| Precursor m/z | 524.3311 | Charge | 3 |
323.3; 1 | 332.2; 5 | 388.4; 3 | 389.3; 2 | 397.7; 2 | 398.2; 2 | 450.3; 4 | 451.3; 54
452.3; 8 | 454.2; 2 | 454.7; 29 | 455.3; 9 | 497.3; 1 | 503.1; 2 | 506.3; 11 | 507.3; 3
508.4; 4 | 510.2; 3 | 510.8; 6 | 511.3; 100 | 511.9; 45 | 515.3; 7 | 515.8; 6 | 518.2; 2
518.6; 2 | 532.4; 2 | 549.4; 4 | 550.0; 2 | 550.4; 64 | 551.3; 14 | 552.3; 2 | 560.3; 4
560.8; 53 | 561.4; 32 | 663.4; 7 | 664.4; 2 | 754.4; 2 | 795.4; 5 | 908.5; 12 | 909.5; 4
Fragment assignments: 451.3 (y1), 550.4 (y2), 663.4 (y3), 332.2 (y3 2+), 560.3 (y8 2+), 795.4 (b5), 908.5 (b6), 454.7 (b6 2+), 511.3 (b7 2+), 551.3 (y2 13C), 664.4 (y3 13C), 909.5 (b6 13C)
ID: (tmtpro)-FQASGLIVK(tmtpro) (99%)
Modified residues: a TMTpro tag on the N-terminus and a TMTpro tag on K9
Error: -1.6 ppm
Matched intensity: 58%
Cleavages seen: 5 of 8
Species: Homo sapiens
Observed mass: 1569.971 Da
Residues whose order the peaks leave open: Q2-G5

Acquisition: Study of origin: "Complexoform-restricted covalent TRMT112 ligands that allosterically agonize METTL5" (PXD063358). The sample was sourced from Homo sapiens. Conditions of this sample: strain: Ramos; material: cells; extract: streptavidin enrichment of probe-labelled proteins (protein-directed ABPP); method: TMT multiplex, MS3, Orbitrap; multiplexed conditions: DMSO or competitors FWG-1A, FWG-1B, FWG-2A, FWG-2B (50 µM, 3 h) followed by alkyne probes FWG-3A, FWG-3B, FWG-4A, FWG-4B (10 µM, 1 h); fraction: 10. Digestion was done with trypsin. The peptide ions were fragmented by CID. Fragments were measured at unit resolution, so match them within 0.5 m/z.